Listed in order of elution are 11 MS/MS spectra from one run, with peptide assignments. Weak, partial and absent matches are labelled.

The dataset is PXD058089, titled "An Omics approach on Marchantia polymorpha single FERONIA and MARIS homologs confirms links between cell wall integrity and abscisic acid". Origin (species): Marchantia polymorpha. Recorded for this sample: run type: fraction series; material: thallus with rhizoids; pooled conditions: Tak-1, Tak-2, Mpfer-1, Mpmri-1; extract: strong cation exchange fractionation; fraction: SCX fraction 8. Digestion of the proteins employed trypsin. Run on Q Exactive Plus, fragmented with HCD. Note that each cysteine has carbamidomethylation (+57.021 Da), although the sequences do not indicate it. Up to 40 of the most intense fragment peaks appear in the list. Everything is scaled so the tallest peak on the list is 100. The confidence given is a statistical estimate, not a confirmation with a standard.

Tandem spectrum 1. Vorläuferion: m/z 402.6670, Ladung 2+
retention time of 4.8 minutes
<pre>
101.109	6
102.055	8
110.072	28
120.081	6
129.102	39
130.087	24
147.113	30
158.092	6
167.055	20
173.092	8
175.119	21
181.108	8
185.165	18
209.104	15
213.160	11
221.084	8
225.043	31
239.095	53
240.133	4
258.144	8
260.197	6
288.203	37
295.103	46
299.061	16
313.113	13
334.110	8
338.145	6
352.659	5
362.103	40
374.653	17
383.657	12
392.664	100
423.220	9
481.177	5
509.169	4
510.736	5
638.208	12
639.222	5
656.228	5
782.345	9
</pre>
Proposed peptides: unassigned
Measured neutral mass: 803.319 Da

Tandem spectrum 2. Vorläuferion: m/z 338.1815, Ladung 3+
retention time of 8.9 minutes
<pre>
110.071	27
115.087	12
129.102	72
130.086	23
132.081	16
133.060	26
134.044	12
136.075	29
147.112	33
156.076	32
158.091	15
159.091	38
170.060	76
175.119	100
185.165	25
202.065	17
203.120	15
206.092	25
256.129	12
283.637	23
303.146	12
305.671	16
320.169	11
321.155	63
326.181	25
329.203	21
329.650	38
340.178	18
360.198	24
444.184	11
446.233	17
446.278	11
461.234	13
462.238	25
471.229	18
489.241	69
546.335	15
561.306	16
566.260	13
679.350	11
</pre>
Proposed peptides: unidentified
Measured neutral mass: 1011.523 Da

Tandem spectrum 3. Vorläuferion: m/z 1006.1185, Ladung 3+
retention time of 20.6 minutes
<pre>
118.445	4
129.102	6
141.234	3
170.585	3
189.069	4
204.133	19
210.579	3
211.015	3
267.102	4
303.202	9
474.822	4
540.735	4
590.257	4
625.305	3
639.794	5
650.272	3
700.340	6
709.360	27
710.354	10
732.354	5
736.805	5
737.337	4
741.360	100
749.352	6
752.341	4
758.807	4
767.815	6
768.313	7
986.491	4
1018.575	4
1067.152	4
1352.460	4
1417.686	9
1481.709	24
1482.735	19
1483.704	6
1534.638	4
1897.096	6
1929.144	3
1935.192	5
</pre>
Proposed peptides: unknown
Measured neutral mass: 3015.334 Da

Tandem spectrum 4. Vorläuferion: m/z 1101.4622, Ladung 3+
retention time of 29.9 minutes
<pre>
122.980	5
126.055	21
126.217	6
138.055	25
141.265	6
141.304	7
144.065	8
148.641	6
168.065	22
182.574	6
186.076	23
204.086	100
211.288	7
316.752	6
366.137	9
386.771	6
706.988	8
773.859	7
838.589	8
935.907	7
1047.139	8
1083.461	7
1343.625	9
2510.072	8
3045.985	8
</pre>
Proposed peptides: unidentified
Measured neutral mass: 3301.365 Da

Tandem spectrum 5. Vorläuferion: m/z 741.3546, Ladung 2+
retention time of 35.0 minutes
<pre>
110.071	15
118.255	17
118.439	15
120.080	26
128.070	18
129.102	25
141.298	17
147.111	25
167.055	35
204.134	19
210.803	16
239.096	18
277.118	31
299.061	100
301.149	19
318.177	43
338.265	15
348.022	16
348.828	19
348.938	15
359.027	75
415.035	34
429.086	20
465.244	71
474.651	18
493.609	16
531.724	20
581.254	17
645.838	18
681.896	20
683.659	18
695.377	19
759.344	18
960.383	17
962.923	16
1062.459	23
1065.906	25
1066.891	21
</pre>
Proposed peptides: no peptide assigned
Measured neutral mass: 1480.695 Da

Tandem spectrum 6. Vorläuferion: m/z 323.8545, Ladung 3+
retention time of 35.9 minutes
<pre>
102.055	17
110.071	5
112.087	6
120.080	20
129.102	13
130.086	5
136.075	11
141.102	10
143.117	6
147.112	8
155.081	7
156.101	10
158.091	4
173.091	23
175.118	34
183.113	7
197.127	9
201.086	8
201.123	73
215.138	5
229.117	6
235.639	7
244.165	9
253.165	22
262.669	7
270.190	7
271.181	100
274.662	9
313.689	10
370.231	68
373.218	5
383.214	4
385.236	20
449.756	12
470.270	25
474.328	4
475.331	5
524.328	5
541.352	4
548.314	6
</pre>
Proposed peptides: {"AEIDPLRR": "moderate, 75%"}
Measured neutral mass: 968.542 Da
Fragment assignments:
mz,ion
102.055,imm E
112.087,imm R-NH3
158.091,y1-NH3
173.091,a2
175.118,y1
201.086,b2
262.669,y4-NH3++
271.181,y4++
385.236,y6++
449.756,y7++
524.328,y4-NH3
541.352,y4

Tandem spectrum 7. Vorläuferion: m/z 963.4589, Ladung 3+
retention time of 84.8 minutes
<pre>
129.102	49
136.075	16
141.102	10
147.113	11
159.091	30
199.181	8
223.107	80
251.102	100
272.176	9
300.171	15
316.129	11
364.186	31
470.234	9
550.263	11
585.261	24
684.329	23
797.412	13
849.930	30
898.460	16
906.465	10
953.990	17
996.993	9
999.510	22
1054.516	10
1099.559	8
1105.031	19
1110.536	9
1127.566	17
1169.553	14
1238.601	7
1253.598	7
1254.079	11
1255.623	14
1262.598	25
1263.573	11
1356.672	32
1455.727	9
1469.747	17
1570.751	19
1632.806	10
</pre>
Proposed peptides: unknown
Measured neutral mass: 2887.355 Da

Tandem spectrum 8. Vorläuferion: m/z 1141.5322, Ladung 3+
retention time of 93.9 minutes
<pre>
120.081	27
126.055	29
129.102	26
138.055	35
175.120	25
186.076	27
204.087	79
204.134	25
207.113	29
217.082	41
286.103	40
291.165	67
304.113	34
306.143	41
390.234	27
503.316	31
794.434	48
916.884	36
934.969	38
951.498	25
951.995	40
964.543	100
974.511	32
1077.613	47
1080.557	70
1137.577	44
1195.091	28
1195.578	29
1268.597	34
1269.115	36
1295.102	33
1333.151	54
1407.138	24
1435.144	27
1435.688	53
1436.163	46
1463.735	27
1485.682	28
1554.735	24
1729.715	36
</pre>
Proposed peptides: not identified
Measured neutral mass: 3421.575 Da

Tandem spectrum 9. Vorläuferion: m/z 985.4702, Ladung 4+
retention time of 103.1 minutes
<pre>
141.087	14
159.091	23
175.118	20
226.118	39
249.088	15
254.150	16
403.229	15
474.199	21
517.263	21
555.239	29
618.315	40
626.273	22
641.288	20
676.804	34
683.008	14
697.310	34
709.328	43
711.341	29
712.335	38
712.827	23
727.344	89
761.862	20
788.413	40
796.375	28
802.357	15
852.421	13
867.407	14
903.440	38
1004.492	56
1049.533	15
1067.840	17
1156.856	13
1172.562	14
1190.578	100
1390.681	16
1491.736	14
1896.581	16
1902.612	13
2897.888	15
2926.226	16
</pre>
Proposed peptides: unassigned
Measured neutral mass: 3937.852 Da

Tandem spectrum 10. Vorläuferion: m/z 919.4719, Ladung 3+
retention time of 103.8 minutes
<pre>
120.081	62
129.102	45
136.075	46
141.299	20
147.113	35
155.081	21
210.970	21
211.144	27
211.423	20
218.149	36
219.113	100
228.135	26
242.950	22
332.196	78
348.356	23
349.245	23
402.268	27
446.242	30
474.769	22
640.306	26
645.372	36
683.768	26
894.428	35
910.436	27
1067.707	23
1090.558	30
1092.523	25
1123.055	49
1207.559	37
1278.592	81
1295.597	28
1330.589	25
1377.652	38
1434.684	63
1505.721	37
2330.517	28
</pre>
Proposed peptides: no peptide assigned
Measured neutral mass: 2755.394 Da

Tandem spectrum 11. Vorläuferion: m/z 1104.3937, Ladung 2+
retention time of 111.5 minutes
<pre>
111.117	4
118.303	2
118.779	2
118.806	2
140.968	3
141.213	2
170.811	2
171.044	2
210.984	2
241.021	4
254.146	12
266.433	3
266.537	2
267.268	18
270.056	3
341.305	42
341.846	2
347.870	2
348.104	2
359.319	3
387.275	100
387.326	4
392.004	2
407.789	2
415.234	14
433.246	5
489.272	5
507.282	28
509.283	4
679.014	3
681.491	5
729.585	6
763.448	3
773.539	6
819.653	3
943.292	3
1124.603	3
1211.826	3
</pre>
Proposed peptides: unknown
Measured neutral mass: 2206.773 Da